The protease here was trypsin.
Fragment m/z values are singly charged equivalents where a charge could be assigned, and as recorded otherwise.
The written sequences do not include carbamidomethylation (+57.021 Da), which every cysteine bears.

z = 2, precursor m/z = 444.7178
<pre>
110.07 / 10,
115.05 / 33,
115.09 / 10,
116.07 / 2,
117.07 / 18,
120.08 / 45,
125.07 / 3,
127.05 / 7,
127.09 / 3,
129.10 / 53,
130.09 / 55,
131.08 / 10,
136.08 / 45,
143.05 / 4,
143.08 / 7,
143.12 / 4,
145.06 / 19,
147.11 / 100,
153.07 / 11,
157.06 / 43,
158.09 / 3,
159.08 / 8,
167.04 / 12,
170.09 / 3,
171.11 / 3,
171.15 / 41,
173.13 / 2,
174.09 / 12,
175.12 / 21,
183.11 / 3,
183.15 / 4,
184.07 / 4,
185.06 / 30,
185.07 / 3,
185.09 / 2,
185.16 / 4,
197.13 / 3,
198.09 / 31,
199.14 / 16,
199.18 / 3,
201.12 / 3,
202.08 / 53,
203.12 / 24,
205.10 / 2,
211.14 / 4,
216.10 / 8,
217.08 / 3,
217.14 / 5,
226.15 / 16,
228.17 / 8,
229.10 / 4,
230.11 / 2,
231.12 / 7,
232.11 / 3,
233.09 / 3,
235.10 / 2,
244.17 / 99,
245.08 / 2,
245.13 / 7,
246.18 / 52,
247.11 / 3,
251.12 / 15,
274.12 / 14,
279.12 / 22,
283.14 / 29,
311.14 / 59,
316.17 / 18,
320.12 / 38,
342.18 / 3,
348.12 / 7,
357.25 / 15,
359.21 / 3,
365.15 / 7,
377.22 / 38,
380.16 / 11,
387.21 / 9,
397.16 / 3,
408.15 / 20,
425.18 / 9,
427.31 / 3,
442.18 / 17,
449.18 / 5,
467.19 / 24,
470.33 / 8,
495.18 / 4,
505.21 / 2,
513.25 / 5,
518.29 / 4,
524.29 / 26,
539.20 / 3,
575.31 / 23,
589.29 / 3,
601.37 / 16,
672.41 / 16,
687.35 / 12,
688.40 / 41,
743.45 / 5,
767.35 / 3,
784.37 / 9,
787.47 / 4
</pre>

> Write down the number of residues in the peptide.
A total of 7 residues.

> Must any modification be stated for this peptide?
The answer is no.

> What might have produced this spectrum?
SNYFMVK - secure, 98%

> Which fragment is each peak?
y1 +K = 147.11, y2 +V = 246.18, y3 +M = 377.22, y4 +F = 524.29, y5 +Y = 687.35, b2 +SN = 202.08, b3 +Y = 365.15, y1-18 = 129.10, y1-17 = 130.09, y2-18 = 228.17, y6-17 = 784.37, b2-18 = 184.07, b2-17 = 185.06, b3-17 = 348.12, b4-17 = 495.18, a2 = 174.09, NYF internal = 425.18, YFM internal = 442.18, immonium F = 120.08, immonium Y = 136.08

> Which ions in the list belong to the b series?
b2 and b3.

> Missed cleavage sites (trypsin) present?
It has none.

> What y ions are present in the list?
y1, y2, y3, y4 and y5.

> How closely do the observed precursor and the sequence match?
The error is -0.1 ppm, given a calculated m/z of 444.7178.